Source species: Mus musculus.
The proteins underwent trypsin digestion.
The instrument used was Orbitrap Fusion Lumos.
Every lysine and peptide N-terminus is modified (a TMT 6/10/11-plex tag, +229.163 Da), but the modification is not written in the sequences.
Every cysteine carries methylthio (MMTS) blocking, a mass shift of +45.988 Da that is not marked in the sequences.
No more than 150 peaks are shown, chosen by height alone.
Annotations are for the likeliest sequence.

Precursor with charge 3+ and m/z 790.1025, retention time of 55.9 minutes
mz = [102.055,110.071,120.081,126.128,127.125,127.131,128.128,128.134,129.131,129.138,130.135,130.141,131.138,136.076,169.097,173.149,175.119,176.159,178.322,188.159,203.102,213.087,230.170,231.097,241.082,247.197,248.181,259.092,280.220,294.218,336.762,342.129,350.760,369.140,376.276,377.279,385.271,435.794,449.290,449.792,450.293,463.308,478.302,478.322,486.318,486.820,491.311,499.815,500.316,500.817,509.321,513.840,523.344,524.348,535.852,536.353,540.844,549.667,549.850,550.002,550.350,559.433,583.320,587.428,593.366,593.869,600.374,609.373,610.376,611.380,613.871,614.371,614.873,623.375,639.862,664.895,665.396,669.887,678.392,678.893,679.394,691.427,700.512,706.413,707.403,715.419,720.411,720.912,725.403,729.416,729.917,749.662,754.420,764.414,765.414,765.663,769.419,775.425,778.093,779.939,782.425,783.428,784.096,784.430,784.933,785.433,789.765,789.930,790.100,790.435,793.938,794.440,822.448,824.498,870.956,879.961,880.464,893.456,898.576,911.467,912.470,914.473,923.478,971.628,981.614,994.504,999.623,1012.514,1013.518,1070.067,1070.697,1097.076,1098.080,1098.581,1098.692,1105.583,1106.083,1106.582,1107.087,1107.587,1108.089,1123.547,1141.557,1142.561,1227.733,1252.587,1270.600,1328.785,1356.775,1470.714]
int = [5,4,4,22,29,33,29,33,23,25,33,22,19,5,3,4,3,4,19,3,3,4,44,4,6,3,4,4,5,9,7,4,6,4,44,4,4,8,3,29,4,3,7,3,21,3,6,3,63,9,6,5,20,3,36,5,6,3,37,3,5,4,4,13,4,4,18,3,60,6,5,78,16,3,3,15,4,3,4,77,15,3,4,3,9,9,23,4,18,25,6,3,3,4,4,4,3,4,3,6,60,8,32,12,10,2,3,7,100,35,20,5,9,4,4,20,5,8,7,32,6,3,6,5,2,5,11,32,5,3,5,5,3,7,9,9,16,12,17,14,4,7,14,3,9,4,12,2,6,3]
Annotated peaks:
  376.276 y1 +K
  523.344 y2 +F
  610.376 y3 +S
  764.414 y5 +GN[Ammonia-loss]
  893.456 y6 +E
  994.504 y7 +T
  1123.547 y8 +E
  1252.587 y9 +E
  587.428 b1 +K
  294.218 b1 2+
  700.512 b2 +L
  350.760 b2 2+
  509.321 b5 2+ +SET
  623.375 b7 2+ +VE
  879.961 b12 2+
  923.478 b13 2+ +S
  385.271 b3-H2O 2+
  898.576 b4-H2O
  449.792 b4-H2O 2+
  999.623 b5-H2O
  500.316 b5-H2O 2+
  1098.692 b6-H2O
  549.850 b6-H2O 2+
  1227.733 b7-H2O
  614.371 b7-H2O 2+
  1356.775 b8-H2O
  678.893 b8-H2O 2+
  729.416 b9-H2O 2+
  793.938 b10-H2O 2+
  822.448 b11-H2O 2+
  870.956 b12-H2O 2+
  914.473 b13-H2O 2+
  559.433 a1
  784.096 prec-H2O 3+
  790.100 prec 3+
  203.102 internal-ET-CO
  213.087 internal-ET-H2O
  231.097 internal-ET
  241.082 internal-EE-H2O
  259.092 internal-EE
  102.055 immonium E
  120.081 immonium F
  230.170 cleaved tag
  126.128 reporter
  127.125 reporter
  127.131 reporter
  128.128 reporter
  128.134 reporter
  129.131 reporter
  129.138 reporter
  130.135 reporter
  130.141 reporter
  131.138 reporter
  377.279 y1 isotope
  450.293 b4-H2O 2+ isotope
  500.817 b5-H2O 2+ isotope
  524.348 y2 isotope
  550.350 b6-H2O 2+ isotope
  611.380 y3 isotope
  614.873 b7-H2O 2+ isotope
  679.394 b8-H2O 2+ isotope
  729.917 b9-H2O 2+ isotope
  784.430 prec-H2O 3+ isotope
  790.435 prec 3+ isotope
  794.440 b10-H2O 2+ isotope
  880.464 b12 2+ isotope
Interpretation: KLSETVEETEGN[Ammonia-loss]SFK
Confidence: 0.75